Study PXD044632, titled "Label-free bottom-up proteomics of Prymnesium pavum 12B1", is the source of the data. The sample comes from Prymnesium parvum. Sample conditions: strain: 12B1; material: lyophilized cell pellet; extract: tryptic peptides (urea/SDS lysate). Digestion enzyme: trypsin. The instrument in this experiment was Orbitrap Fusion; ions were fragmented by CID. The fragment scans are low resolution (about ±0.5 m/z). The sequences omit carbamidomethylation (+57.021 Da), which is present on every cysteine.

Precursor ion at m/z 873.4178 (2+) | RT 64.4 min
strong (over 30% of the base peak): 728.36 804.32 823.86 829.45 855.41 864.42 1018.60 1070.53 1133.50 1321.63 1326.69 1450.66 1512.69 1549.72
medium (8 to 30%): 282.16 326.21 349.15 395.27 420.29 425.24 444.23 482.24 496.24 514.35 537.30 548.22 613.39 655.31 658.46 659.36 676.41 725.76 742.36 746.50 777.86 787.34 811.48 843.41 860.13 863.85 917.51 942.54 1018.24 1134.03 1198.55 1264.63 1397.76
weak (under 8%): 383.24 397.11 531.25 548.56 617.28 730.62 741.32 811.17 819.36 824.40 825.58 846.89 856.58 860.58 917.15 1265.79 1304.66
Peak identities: y3 at 349.15 | a4 at 397.11 | y4 at 420.29 | b4 at 425.24 | b5 at 482.24 | y5-NH3 at 531.25 | y5 at 548.22 | b6 at 613.39 | y6-NH3 at 659.36 | y6 at 676.41 | y13(2+) at 725.76 | b7 at 728.36 | y7-NH3 at 787.34 | y7 at 804.32 | y15(2+) at 823.86 | b8 at 829.45 | precursor-H2O(2+) at 864.42 | y8 at 917.51 | b9 at 942.54 | y9 at 1018.60 | b10 at 1070.53 | y10 at 1133.50 | b11 at 1198.55 | y11 at 1264.63 | y11 M+1 at 1265.79 | y12-NH3 at 1304.66 | y12 at 1321.63 | b12 at 1326.69 | b13 at 1397.76 | y13 at 1450.66 | b14 at 1512.69 | y14 at 1549.72
Sequences that fit:
* VPVEGMDTLQQQADSK (confident, 99%)
PTMs: none | Error: -5.2 ppm | Intensity explained: 69% | Bonds covered: 14 of 15 | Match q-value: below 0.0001 | Protein: Choline/carnitine acyltransferase domain-containing protein (AB1Y20_020186, A0AB34JXE7) | Protein positions: 159-174 | Taxon: Prymnesium parvum | Residues whose order the peaks leave open: S15-K16